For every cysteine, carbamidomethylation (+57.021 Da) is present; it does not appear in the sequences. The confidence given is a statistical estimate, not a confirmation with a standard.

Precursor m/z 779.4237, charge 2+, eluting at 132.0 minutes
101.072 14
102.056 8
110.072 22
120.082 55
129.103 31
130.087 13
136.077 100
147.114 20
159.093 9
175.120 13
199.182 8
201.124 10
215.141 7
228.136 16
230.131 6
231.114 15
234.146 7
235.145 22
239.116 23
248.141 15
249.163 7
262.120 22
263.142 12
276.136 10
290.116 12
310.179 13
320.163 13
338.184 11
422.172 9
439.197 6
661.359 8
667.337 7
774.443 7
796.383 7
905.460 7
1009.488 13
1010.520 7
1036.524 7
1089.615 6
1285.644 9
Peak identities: y1 +R 175.120, y8 905.460, imm. F 120.082
Candidate sequences:
1. TPIDLLTVGFDNPR (60%)

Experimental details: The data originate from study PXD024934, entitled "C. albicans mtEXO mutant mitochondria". Species sampled: Candida albicans. Recorded for this sample: material: isolated mitochondria; extract: FASP trypsin digest. Enzyme used for proteolysis: trypsin. Acquisition details: instrument LTQ Orbitrap Elite, fragmentation HCD.